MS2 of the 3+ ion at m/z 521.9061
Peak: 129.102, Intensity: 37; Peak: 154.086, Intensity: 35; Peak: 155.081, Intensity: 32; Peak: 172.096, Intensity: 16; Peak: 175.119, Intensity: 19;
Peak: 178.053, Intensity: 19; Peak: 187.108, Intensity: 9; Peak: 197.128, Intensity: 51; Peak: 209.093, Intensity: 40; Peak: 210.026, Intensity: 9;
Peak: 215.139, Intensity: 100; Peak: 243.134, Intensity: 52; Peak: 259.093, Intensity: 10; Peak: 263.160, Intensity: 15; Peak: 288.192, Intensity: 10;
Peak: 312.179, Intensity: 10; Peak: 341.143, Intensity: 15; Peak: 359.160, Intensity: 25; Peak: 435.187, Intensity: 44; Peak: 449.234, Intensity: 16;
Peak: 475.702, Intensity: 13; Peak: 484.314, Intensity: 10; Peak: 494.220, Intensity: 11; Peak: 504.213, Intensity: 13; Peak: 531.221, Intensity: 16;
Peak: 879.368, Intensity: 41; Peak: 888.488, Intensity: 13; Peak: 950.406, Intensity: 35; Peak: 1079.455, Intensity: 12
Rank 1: LEELEAGEEDHHR (prob. 99%)
PTMs: none
Matched intensity: 44%
Backbone bonds with an ion: 7 of 12
From protein: histidine kinase (RAM_26850, A0A9R0P062)
Species: Amycolatopsis mediterranei
Residues the ladder does not order: L1-E2, E3-L4, G7-D10
Peak annotations: y1 at 175.119; y2 at 312.179; y3 at 449.234; y7 at 879.368; y8 at 950.406; y8 2+ at 475.702; y9 at 1079.455; b2 at 243.134; y9-H2O 2+ at 531.221; a2 at 215.139; internal EE at 259.093

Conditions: Sample origin: Amycolatopsis mediterranei S699. The sample: material: cells. The proteins underwent trypsin digestion. The mass spectrometer was Q Exactive.